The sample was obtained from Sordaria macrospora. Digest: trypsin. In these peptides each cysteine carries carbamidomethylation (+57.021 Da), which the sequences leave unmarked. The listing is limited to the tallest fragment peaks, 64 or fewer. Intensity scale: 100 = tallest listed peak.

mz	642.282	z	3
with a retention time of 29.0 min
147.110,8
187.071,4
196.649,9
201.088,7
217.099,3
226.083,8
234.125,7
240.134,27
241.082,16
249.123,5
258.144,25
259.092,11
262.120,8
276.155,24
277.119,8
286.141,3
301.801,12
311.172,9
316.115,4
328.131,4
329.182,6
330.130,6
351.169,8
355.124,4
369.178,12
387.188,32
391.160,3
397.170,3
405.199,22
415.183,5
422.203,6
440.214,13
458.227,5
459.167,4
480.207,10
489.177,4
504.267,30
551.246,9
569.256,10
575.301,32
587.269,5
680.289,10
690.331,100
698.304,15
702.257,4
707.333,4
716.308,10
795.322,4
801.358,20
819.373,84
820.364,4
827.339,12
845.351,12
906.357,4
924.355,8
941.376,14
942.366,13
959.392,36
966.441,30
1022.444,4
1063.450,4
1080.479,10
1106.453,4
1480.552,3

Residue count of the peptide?
It has 16 residues.

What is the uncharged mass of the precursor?
The neutral mass is 1923.824 Da, from (m/z − 1.00728) × 3.

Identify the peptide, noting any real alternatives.
EKAEEEENFEDAVEEK, probability 99%

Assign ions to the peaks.
147.110  y1
187.071  int DA
201.088  int AE
234.125  int NF-CO
240.134  b2-H2O
241.082  int EE-H2O
249.123  int FE-CO
258.144  b2
259.092  int EE
262.120  int NF
276.155  y2
277.119  int FE
286.141  int DAV
311.172  b3-H2O
316.115  int EDA
329.182  b3
330.130  int AEE
387.188  y3-H2O
391.160  int ENF
405.199  y3
415.183  int EDAV
440.214  b4-H2O
458.227  b4
480.207  b8^2
504.267  y4
569.256  b5-H2O
575.301  y5
587.269  b5
690.331  y6
698.304  b6-H2O
716.308  b6
801.358  y7-H2O
819.373  y7
827.339  b7-H2O
845.351  b7
941.376  b8-H2O
942.366  b8-NH3
959.392  b8
966.441  y8
1063.450  y9-NH3
1080.479  y9
1106.453  b9

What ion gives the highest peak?
m/z 690.331 is y6: the last 6 residues (DAVEEK), charge 1+.

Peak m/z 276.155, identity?
What appears at m/z 276.155 is y2, namely the last 2 residues (EK), charge 1+.

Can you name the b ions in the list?
b2, b3, b4, b5, b6, b7, b8 and b9.